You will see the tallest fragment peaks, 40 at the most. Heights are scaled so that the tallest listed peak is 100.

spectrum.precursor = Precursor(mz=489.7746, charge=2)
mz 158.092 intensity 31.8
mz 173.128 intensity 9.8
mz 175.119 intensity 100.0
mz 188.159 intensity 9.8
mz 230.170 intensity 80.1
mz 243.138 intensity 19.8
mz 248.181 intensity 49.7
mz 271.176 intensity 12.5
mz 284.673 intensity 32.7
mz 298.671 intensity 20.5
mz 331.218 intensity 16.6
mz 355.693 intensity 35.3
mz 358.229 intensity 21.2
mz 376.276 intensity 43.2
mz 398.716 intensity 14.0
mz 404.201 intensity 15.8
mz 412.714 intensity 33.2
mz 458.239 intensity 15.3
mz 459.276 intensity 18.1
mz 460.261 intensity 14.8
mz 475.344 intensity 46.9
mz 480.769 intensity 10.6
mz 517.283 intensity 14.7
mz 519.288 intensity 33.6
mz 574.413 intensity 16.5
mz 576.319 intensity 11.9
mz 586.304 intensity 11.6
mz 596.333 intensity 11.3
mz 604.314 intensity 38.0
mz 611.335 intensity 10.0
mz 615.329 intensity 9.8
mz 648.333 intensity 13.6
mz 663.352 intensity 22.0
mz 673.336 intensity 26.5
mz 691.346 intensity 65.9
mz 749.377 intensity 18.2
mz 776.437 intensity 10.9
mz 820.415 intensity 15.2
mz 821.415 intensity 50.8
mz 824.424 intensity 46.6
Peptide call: [+229.1629]-TEGSSLR
Estimated confidence: confident, 99%
PTMs: a TMT 6/10/11-plex tag on the N-terminus; Elemental formula: C37[13C]4H72N11[15N]O15; Calculated mass: 977.5345 Da; Mass error: +0.2 ppm; Intensity explained: 47%; Backbone bonds with an ion: 6 of 6; Protein match: Lysine-specific demethylase 3B (KDM3B, Q7LBC6); Measured neutral mass: 977.535 Da
Explained peaks:
m/z 175.12: y1+
m/z 519.29: y5+
m/z 648.33: y6+
m/z 331.22: b1+
m/z 460.26: b2+
m/z 517.28: b3+
m/z 604.31: b4+
m/z 691.35: b5+
m/z 158.09: y1-NH3+
m/z 271.18: y2-NH3+
m/z 586.30: b4-H2O+
m/z 673.34: b5-H2O+
m/z 576.32: a4+
m/z 663.35: a5+
m/z 480.77: parent-H2O++
m/z 230.17: cleaved tag

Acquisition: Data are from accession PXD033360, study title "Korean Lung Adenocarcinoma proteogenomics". Sample species: Homo sapiens. Recorded for this sample: material: lung tissue; clinical group: never-smoker lung adenocarcinoma without EGFR or ALK alteration; extract: tryptic peptides, high-pH reversed-phase fraction, global proteome; fraction: 18. Peptides were produced with trypsin as the protease. The spectra come from Q Exactive, and fragmentation was by HCD.